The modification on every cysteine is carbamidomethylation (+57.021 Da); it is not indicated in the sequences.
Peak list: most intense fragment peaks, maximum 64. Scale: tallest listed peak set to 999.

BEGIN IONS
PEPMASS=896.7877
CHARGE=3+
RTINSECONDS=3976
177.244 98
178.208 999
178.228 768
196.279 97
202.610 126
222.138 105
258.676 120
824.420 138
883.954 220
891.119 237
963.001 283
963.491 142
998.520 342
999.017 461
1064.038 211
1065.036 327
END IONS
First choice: AFTK(gg)MASAPASYGSTTTKPMGLLSR
How sure: possible
Neutral mass: 2687.341 Da
Marked peaks: 883.954 (y17(2+)), 963.001 (y19(2+)), 998.520 (y20(2+)), 1064.038 (y21(2+)), 891.119 (precursor-NH3(3+)), 999.017 (y20(2+)+i)

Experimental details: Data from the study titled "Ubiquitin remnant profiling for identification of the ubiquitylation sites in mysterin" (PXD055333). The sample was sourced from Homo sapiens. The protease here was trypsin. Note that the data were acquired on Orbitrap Fusion Lumos with HCD fragmentation.